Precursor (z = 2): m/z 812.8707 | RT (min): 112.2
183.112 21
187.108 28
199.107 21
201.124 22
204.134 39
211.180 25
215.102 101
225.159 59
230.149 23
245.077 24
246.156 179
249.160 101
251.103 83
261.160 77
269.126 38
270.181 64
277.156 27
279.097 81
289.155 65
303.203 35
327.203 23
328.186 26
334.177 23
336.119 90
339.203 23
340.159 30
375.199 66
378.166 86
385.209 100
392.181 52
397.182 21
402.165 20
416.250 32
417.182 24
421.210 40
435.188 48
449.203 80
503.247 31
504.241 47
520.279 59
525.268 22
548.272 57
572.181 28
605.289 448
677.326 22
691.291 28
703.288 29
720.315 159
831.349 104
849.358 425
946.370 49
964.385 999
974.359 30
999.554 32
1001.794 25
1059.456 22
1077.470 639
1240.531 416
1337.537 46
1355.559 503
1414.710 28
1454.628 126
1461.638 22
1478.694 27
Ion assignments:
187.108  internal VD-CO
215.102  internal VD
245.077  internal DE
246.156  y2
249.160  internal YI-CO
251.103  internal DY-CO
270.181  b3
277.156  internal YI
279.097  internal DY
328.186  internal IVD
375.199  y3
378.166  internal VDY
385.209  b4
392.181  internal DYI
504.241  y4
520.279  a5
548.272  b5
605.289  y5
703.288  y6-NH3
720.315  y6
831.349  y7-H2O
849.358  y7
946.370  y8-H2O
964.385  y8
1059.456  y9-H2O
1077.470  y9
1240.531  y10
1337.537  y11-H2O
1355.559  y11
1454.628  y12
Match: GIVDYIDEDTEEAR, firm, 99%
Modifications: none
Elemental formula: C68H105N17O29
Precursor mass error: +0.3 ppm
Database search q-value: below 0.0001
Species: Chlorobaculum tepidum
Order not shown by the fragments: G1-I2, A13-R14

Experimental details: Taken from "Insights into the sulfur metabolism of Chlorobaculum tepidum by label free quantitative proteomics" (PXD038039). Sampled organism(s): Chlorobaculum tepidum TLS. The digest was prepared with trypsin. Precursors were fragmented using HCD.